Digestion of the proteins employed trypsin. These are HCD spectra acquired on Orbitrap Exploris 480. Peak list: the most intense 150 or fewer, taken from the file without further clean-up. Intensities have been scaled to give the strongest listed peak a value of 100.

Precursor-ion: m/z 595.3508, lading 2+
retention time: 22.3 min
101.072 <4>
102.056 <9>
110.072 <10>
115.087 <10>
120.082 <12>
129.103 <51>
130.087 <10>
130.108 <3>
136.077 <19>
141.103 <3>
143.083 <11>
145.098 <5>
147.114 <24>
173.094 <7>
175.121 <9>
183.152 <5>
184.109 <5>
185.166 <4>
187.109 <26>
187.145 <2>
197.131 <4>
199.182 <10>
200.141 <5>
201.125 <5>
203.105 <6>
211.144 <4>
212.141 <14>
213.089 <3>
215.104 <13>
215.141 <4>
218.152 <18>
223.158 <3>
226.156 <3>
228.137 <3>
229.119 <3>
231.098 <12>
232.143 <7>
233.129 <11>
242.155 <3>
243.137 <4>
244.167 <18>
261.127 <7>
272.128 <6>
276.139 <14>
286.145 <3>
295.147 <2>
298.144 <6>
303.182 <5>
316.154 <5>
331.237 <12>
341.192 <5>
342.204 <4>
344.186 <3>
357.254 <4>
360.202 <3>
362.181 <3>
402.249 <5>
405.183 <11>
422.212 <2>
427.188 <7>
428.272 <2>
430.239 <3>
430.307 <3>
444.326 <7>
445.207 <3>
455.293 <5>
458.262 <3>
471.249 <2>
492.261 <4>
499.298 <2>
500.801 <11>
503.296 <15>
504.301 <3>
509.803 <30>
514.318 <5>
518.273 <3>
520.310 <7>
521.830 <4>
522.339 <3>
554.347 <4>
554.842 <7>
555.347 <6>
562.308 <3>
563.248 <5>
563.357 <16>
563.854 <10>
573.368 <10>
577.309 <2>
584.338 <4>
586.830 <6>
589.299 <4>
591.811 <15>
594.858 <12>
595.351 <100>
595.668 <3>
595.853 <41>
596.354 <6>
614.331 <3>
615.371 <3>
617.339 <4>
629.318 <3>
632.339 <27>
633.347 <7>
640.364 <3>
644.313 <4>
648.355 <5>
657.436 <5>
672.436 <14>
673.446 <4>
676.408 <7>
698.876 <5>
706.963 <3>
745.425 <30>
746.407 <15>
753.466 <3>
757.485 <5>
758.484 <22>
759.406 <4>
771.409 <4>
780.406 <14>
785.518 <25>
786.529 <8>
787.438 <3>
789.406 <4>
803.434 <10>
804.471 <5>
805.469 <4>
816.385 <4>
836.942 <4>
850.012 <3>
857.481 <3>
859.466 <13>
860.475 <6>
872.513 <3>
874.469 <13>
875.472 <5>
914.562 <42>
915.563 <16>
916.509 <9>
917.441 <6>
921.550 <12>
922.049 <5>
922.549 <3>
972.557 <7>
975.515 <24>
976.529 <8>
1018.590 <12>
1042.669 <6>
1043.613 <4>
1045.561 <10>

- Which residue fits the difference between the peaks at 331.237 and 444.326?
  Here the gap is 113.089, a match for leucine or isoleucine (L/I) with its residue mass of 113.084.

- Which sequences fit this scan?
  M(+15.99)KELVELLAK
Estimated confidence: 99%

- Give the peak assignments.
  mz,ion
147.114,y1
218.152,y2
331.237,y3
444.326,y4
573.368,y5
672.436,y6
785.518,y7
914.562,y8
1042.669,y9
521.830,y9++
276.139,b2
405.183,b3
518.273,b4
617.339,b5
859.466,b7
430.239,b7++
972.557,b8
129.103,y1-H2O
130.087,y1-NH3
200.141,y2-H2O
201.125,y2-NH3
212.141,b2-CH4SO
563.357,prec-CH4SO++
586.830,prec-NH3++
595.351,prec++
342.204,internal ELV
455.293,internal LVEL
471.249,internal ELVE
102.056,imm(E)
130.108,y1-H2O isotope
563.854,prec-CH4SO++ isotope
595.853,prec++ isotope
596.354,prec++ 2nd isotope
786.529,y7 isotope
860.475,b7 isotope
915.563,y8 isotope
Probable second peptide in the scan: DVTELETVAGR (2+, m/z 595.31): y1 175.121, b2 215.104, y2 232.143, y3 303.182, b3 316.154, y4 402.249, y5 503.296, y6 632.339, y7 745.425, y8 874.469, y9 975.515